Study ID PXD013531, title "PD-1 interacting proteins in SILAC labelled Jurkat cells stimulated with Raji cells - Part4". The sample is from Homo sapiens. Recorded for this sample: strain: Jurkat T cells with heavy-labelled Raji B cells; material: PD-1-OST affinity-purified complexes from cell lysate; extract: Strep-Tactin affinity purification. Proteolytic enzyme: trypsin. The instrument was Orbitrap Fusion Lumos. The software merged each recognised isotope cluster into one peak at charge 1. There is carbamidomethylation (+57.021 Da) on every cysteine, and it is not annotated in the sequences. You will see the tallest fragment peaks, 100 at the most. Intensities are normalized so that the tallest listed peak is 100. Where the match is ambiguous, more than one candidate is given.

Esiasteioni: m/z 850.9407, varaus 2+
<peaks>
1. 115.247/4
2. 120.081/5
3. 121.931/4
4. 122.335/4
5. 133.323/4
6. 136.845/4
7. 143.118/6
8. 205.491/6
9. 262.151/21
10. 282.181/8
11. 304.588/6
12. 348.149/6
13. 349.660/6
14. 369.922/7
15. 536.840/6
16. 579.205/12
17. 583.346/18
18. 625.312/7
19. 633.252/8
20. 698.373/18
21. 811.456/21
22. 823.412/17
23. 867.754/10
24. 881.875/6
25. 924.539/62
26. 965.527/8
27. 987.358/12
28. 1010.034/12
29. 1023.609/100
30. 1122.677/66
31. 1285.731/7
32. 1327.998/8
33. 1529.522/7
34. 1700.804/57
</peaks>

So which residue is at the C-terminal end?
R (arginine).

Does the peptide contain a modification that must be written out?
Yes. Modification entry: a heavy SILAC label on R15.

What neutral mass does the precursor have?
1699.867 Da, which is the difference m/z − 1.00728 multiplied by 2.

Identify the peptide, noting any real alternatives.
1. DGENYVVLLDSTLPR(+10.01) | 99%

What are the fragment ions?
mz,ion
282.181,y2
579.205,b5
583.346,y5
698.373,y6
811.456,y7
924.539,y8
1023.609,y9
1122.677,y10
1285.731,y11

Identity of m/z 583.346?
That's y5 at m/z 583.346, in other words the last 5 residues (STLPR), charge 1+.

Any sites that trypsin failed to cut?
Zero missed sites.

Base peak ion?
The identity of the m/z 1023.609 peak is y9: the last 9 residues (VLLDSTLPR), charge 1+.

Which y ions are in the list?
y2, y5, y6, y7, y8, y9, y10 and y11.